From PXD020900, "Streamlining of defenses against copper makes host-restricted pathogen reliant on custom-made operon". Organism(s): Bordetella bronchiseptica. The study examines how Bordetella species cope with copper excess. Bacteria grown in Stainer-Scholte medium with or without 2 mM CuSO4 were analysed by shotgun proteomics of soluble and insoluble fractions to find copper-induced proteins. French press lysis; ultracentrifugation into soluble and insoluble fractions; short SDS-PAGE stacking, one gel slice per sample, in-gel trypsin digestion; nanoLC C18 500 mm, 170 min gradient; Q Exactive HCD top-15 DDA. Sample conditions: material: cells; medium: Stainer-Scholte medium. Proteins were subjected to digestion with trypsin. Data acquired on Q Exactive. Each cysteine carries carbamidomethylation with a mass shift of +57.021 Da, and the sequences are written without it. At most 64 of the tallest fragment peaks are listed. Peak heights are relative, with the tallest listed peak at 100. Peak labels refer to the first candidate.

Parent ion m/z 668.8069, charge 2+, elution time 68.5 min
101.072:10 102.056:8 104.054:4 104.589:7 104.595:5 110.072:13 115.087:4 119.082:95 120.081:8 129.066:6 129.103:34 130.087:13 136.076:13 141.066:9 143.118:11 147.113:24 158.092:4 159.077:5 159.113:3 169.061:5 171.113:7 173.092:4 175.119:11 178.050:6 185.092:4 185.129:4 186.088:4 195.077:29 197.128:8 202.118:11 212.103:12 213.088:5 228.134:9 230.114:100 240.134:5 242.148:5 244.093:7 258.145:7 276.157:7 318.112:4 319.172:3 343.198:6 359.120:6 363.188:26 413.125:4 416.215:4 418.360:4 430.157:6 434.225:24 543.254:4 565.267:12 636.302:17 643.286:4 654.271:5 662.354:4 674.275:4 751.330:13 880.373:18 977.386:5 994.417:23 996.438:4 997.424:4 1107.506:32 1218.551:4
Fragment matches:
147.11	y1 +K
276.16	y2 +E
363.19	y3 +S
434.23	y4 +A
565.27	y5 +M
636.30	y6 +A
751.33	y7 +D
880.37	y8 +E
994.42	y9 +N
1107.51	y10 +L
230.11	b2 +TQ
343.20	b3 +L
129.10	y1-H2O
130.09	y1-NH3
258.15	y2-H2O
416.22	y4-H2O
977.39	y9-NH3
212.10	b2-H2O
213.09	b2-NH3
202.12	a2
141.07	internal-AS-H2O
159.08	internal-AS
228.13	internal-LN
242.15	internal-QL
244.09	internal-NE
318.11	internal-DAM
359.12	internal-NED
430.16	internal-NEDA
101.07	imm. Q
102.06	imm. E
104.05	imm. M
Potential peptides:
* TQLNEDAMASEK (secure, 99%)
Modified residues: none; Formula: C53H89N15O23S; Calculated mass: 1335.5976 Da; Protein: Transaldolase (tal, Q7WME6); Observed mass: 1335.599 Da; Residues the ladder does not order: T1-Q2